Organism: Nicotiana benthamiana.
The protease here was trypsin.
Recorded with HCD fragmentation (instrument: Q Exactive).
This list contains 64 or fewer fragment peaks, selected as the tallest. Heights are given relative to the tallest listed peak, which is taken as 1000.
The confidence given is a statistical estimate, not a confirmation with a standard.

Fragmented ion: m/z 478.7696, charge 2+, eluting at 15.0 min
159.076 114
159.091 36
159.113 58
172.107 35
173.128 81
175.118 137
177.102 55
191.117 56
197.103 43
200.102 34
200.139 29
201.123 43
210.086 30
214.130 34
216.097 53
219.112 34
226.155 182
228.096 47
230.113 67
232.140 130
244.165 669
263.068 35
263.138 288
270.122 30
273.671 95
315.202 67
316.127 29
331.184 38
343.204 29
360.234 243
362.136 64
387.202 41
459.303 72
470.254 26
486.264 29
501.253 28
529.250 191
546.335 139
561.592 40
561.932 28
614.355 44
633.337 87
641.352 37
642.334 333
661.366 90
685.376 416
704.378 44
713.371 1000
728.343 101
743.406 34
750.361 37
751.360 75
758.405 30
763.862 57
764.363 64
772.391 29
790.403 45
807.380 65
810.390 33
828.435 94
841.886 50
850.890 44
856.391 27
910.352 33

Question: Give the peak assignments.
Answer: Imm-W 159.091, b2-NH3 197.103, b2 214.130, y2-H2O 226.155, y2 244.165, y3 315.202, precursor-NH3(2+) 470.254, a4 501.253, b4 529.250, b5 642.334, a6 685.376, b6 713.371, y6 743.406

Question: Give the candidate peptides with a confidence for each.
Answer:
1. GRWELAPK, probability 0.90

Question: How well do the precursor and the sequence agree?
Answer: The calculated m/z is 478.7693, so the error is +0.7 ppm.